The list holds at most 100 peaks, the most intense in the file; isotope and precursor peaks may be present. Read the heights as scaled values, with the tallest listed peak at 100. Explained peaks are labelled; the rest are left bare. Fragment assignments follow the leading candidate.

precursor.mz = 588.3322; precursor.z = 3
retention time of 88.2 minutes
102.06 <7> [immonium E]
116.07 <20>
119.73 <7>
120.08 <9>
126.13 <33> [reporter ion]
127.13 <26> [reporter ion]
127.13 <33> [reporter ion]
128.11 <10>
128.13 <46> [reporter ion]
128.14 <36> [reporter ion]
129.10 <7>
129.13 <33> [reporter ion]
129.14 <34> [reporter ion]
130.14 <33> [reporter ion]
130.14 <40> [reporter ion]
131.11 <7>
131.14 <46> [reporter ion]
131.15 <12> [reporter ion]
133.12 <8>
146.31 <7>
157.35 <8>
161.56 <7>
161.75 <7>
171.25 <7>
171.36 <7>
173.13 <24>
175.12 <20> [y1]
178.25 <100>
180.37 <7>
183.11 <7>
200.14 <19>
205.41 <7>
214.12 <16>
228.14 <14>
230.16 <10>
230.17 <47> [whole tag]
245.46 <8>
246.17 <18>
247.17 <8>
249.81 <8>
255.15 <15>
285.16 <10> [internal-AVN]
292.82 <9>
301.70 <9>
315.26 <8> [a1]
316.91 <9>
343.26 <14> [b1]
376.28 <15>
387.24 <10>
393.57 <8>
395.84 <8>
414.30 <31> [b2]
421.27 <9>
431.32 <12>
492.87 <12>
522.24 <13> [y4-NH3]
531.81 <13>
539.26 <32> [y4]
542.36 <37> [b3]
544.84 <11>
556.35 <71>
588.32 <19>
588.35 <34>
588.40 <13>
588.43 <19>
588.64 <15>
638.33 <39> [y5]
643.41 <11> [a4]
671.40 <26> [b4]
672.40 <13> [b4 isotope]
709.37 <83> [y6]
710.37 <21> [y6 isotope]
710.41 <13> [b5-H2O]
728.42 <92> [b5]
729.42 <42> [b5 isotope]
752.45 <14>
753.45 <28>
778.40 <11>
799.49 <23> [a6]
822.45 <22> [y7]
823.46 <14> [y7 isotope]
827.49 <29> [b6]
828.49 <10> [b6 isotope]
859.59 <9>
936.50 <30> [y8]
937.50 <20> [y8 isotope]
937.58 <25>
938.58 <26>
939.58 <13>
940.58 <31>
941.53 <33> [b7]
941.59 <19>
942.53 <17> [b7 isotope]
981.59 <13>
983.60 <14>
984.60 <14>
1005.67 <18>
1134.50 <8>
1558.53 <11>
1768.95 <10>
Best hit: [+229.1629]-LAQEGVNIAVNYSR - very high, 99%
Calculated mass: 1761.9576 Da
Matched intensity: 55%
Cleavages seen: 11 of 13
Precursor neutral mass: 1761.975 Da
Order not fixed by the main ion series: N11-S13

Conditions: Species of origin: Desulfitobacterium hafniense DCB-2. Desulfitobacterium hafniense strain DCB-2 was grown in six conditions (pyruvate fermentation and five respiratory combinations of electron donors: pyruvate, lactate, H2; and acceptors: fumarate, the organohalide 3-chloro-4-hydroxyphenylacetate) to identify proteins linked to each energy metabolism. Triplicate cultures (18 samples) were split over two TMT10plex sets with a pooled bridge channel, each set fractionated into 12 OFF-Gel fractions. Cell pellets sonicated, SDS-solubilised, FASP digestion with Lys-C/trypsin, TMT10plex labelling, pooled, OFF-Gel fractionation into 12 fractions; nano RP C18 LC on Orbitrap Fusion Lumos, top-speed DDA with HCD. Sample details: strain: DCB-2; material: cells; extract: OFF-Gel peptide fraction; fraction: 08. For digestion, trypsin was used. Instrument used: Orbitrap Fusion Lumos. Fragmentation used: HCD.